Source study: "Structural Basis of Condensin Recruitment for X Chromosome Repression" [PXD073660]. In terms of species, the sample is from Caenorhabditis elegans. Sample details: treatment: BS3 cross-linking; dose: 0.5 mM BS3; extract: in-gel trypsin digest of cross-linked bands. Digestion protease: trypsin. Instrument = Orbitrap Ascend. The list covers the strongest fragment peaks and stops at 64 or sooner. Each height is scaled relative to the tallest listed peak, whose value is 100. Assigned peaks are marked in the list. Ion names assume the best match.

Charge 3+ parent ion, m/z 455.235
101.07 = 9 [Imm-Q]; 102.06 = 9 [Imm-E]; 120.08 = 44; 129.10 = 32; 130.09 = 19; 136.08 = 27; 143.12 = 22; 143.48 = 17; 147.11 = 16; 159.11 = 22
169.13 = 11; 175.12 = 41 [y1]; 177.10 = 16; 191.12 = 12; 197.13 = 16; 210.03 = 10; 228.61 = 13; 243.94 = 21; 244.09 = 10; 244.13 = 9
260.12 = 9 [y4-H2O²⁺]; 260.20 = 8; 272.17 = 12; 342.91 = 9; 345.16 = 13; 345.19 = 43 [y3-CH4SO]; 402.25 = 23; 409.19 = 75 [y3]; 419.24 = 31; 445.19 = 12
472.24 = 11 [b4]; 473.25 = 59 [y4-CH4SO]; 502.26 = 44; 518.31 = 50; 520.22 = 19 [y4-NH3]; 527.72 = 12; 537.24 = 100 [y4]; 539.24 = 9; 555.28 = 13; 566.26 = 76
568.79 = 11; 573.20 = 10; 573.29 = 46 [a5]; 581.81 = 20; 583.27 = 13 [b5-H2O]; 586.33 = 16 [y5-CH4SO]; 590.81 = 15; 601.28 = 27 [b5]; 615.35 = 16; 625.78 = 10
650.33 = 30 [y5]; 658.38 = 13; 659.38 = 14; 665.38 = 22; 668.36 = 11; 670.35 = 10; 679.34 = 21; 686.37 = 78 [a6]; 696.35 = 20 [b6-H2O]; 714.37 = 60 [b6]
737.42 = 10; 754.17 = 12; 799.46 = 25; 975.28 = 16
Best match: KLS[Formyl]DELLQSM[Oxidation]R
Estimated probability: 0.70
Next best: K[Formyl]LSDELLQSM[Oxidation]R [0.10]; anything else [0.20]
The site of the modification is ambiguous.